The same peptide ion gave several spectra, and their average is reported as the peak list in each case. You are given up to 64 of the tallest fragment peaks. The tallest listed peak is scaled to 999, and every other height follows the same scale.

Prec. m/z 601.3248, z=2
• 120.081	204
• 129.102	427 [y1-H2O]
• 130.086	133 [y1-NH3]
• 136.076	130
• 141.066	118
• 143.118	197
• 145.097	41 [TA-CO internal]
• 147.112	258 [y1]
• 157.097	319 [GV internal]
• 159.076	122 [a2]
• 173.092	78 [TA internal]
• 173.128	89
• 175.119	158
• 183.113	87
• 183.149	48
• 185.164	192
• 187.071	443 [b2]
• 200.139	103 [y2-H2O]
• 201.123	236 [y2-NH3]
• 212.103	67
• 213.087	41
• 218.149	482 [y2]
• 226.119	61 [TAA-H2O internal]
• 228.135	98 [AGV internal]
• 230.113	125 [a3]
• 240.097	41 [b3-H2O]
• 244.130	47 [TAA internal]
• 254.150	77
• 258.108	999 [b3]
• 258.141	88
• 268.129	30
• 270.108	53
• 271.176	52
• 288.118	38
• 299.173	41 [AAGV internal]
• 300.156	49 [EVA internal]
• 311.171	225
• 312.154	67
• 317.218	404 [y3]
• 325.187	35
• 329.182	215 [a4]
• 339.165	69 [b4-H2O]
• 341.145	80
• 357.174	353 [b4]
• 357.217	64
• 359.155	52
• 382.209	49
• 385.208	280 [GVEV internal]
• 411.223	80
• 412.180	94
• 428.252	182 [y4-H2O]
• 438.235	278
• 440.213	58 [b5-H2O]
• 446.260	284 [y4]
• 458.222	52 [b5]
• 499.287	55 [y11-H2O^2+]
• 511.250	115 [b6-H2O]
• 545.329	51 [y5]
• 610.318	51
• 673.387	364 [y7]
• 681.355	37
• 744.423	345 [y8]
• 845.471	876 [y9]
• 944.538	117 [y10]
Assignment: ADAVTAAGVEVAK, probability 0.99
PTMs: none | Theoretical neutral mass: 1200.6350 Da | Explained intensity: 74% | Bond coverage: 10 of 12 | From protein: Large ribosomal subunit protein bL9 (rplI, P0A7R1) | Residues: 100-112 | Taxon: Escherichia coli

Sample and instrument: The sample material stems from Escherichia coli. Ions fragmented via HCD.